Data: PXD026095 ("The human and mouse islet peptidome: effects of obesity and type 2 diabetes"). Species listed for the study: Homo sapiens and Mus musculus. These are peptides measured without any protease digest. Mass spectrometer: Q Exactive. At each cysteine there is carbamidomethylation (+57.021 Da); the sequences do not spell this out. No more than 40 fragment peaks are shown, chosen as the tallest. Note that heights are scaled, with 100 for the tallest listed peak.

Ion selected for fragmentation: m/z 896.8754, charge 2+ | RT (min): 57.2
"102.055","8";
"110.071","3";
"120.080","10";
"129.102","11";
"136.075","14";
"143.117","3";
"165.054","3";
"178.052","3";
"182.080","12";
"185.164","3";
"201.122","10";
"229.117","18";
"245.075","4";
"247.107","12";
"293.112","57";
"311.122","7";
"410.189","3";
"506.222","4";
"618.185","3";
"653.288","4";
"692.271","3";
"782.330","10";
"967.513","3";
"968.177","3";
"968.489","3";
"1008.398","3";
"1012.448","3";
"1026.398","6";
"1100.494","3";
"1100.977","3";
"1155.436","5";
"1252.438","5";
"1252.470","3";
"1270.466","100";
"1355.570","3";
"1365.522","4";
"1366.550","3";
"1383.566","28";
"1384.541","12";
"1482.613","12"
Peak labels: [(102.055, "immonium E"), (120.080, "immonium F"), (136.075, "immonium Y"), (182.080, "y_1"), (201.122, "internal-DI-CO"), (229.117, "internal-DI"), (245.075, "internal-ED"), (293.112, "y_2-H2O"), (311.122, "y_2"), (410.189, "y_3"), (506.222, "b_4"), (653.288, "b_5"), (692.271, "b_11++"), (782.330, "b_6"), (1008.398, "b_8-H2O"), (1026.398, "b_8"), (1155.436, "b_9"), (1252.470, "b_10-H2O"), (1270.466, "b_10"), (1384.541, "y_11-H2O"), (1482.613, "b_12")]
ID: KFDDFEDEEDIVEY (prob. 99%)
Modified residues: none
Formula: C80H109N15O32
Precursor error: -0.0 ppm
Explained intensity: 75%